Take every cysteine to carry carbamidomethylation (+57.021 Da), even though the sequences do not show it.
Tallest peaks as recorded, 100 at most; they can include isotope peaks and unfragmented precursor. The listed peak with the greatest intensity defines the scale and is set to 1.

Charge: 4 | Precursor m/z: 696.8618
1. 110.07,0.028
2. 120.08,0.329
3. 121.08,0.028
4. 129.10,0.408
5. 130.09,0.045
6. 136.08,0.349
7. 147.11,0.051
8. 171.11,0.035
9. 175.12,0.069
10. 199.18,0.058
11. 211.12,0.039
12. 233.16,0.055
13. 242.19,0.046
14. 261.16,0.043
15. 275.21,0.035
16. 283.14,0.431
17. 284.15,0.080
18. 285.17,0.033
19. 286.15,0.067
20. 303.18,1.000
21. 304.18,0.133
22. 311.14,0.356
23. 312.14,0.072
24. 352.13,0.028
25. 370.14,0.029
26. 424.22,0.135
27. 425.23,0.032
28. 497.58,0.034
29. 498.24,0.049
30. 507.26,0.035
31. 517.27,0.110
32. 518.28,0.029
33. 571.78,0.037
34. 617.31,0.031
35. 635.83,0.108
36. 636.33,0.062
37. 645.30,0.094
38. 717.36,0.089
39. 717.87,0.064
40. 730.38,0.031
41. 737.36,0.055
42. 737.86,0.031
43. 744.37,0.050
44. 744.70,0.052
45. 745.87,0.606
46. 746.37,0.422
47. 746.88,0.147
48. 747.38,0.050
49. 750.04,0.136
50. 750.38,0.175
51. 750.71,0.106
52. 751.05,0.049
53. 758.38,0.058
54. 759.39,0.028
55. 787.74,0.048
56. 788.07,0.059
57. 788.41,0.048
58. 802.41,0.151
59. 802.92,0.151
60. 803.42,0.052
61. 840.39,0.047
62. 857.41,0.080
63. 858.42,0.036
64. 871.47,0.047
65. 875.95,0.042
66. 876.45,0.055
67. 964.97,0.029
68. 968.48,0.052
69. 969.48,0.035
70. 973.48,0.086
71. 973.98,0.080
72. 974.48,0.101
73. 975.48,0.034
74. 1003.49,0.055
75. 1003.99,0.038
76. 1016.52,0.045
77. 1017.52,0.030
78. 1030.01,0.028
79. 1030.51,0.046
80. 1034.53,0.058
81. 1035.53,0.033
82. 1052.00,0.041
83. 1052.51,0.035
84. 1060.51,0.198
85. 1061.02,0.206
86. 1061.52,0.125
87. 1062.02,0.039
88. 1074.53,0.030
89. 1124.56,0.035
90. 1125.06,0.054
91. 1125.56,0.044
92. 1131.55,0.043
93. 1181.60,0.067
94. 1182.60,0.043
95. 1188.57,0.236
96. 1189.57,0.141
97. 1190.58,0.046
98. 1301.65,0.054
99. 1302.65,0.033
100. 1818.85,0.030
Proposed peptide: YFLLKND(-h2o)GTFIGYKERPQDVDQR (prob. 80%) / YFLLKNDGT(-h2o)FIGYKERPQDVDQR (prob. 5%)
Same sequence; the site is what is uncertain.
Explained peaks, taking the likeliest candidate: y1 175.12 | y2 303.18 | y4 517.27 | y7 857.41 | y8^2+ 507.26 | y9^2+ 571.78 | y10^2+ 635.83 | y11^2+ 717.36 | y12^2+ 745.87 | y12^3+ 497.58 | y13^2+ 802.41 | y14^2+ 875.95 | y17^2+ 1003.49 | y18^2+ 1060.51 | y19^2+ 1124.56 | y19^3+ 750.04 | y20^3+ 787.74 | b2 311.14 | b3 424.22 | b9 1034.53 | b10 1181.60 | y2-18 285.17 | y2-17 286.15 | y7-17 840.39 | y12-17^2+ 737.36 | y18-17^2+ 1052.00 | b9-18 1016.52 | a2 283.14 | IG internal 171.11 | FL-28 internal 233.16 | LK internal 242.19 | FL internal 261.16 | ND(-h2o)GT internal 370.14 | imm. F 120.08 | imm. Y 136.08 | imm. F 13C 121.08 | a2 13C 284.15 | y2 13C 304.18 | b2 13C 312.14 | b3 13C 425.23 | y4 13C 518.28 | y10^2+ 13C 636.33 | y11^2+ 13C 717.87 | y12-17^2+ 13C 737.86 | y12^2+ 13C 746.37 | y12^2+ 13C2 746.88 | y12^2+ 13C3 747.38 | y19^3+ 13C 750.38 | y19^3+ 13C2 750.71 | y19^3+ 13C3 751.05 | y20^3+ 13C 788.07 | y20^3+ 13C2 788.41 | y13^2+ 13C 802.92 | y13^2+ 13C2 803.42 | y7 13C 858.42 | y14^2+ 13C 876.45 | y17^2+ 13C 1003.99 | b9-18 13C 1017.52 | y18^2+ 13C 1061.02 | y18^2+ 13C2 1061.52 | y18^2+ 13C3 1062.02 | y19^2+ 13C 1125.06 | y19^2+ 13C2 1125.56 | b10 13C 1182.60

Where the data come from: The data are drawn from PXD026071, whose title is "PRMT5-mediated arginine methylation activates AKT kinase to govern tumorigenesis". The sample was sourced from Homo sapiens. Sample conditions: strain: HEK293T; material: cells; genotype: HA-AKT1 overexpression; time: 48 h post transfection; extract: HA immunoprecipitation, AKT1 gel band. Digestion protease: trypsin. MS/MS on Orbitrap Fusion Lumos, fragmentation by HCD.